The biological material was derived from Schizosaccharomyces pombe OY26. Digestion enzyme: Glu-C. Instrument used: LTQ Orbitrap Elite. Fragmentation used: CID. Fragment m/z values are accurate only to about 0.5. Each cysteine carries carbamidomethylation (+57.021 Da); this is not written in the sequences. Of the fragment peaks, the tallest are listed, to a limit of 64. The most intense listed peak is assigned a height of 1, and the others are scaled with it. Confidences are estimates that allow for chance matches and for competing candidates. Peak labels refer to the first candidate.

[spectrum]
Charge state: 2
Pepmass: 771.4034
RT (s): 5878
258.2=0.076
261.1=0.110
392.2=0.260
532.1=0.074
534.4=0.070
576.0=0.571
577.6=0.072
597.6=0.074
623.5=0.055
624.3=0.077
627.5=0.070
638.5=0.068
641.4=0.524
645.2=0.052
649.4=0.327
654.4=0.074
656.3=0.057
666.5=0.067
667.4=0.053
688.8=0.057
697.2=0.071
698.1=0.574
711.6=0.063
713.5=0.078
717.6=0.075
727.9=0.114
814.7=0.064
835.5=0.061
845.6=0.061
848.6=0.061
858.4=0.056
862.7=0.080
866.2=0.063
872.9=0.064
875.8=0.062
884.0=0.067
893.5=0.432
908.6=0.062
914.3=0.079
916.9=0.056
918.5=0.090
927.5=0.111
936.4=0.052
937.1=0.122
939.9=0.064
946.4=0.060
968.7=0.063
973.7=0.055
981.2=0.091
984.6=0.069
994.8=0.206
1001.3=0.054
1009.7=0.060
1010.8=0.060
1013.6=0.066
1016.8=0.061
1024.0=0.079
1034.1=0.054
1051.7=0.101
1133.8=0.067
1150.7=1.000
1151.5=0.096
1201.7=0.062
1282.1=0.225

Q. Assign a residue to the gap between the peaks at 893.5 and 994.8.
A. The interval measures 101.3 and matches threonine (T), residue mass 101.0.

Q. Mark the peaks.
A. 261.1: y2, 392.2: y3, 649.4: y6, 666.5: y13(2+), 893.5: b9, 994.8: b10, 1051.7: b11, 1150.7: b12, 576.0: b12(2+), 641.4: b13(2+), 698.1: b14(2+), 1151.5: b12+i

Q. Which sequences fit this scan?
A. [Gln->pyro-Glu]-QVANGQKAITGVMIE
Chance of being right: 99%
Alternative assignments: none

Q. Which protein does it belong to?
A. Putative phospho-2-dehydro-3-deoxyheptonate aldolase (SPAC24H6.10c, Q09755), residues 303 to 317.